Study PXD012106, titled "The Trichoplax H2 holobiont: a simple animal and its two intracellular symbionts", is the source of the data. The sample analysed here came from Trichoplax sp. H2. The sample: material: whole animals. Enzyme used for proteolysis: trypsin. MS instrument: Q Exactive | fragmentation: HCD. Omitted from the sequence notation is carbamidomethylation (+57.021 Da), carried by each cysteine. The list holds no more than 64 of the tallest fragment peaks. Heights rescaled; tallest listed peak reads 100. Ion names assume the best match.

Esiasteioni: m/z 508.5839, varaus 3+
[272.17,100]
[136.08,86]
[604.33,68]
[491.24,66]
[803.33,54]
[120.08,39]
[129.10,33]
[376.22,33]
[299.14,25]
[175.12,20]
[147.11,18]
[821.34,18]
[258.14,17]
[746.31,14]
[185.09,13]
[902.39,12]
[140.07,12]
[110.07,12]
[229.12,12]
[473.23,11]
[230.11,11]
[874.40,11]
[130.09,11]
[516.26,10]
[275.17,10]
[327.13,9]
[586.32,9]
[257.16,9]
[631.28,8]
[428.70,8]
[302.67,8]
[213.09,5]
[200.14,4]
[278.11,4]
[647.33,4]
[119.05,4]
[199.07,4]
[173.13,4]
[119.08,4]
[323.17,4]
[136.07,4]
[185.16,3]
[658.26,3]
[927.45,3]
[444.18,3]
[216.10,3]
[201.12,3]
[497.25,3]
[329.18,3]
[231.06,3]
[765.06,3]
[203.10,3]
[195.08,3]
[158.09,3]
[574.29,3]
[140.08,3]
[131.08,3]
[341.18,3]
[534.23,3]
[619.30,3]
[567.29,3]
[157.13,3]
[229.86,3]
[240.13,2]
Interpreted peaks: immonium F at 120.08 | y(1)-H2O at 129.10 | y(1)-NH3 at 130.09 | y(1) at 147.11 | ID-CO internal at 201.12 | a(2) at 203.10 | b(2)-H2O at 213.09 | ID internal at 229.12 | TQ internal at 230.11 | DD internal at 231.06 | y(2)-H2O at 257.16 | y(2)-NH3 at 258.14 | y(2) at 275.17 | y(5)^2 at 302.67 | y(3) at 376.22 | RDDG internal at 444.18 | y(4)-H2O at 473.23 | y(4) at 491.24 | b(4)-H2O at 516.26 | FRDD internal at 534.23 | y(5)-H2O at 586.32 | y(5) at 604.33 | b(5)-H2O at 631.28 | y(11)^2 at 647.33 | b(6)-H2O at 746.31 | b(7)-H2O at 803.33 | b(7) at 821.34 | b(8)-H2O at 902.39
Interpretation: ETFRDDGVIDTQK (firm, 99%)
Elemental formula: C64H102N18O25 | Mass error: +2.3 ppm | Intensity explained: 57% | Backbone bonds with an ion: 7 of 12 | Measured neutral mass: 1522.730 Da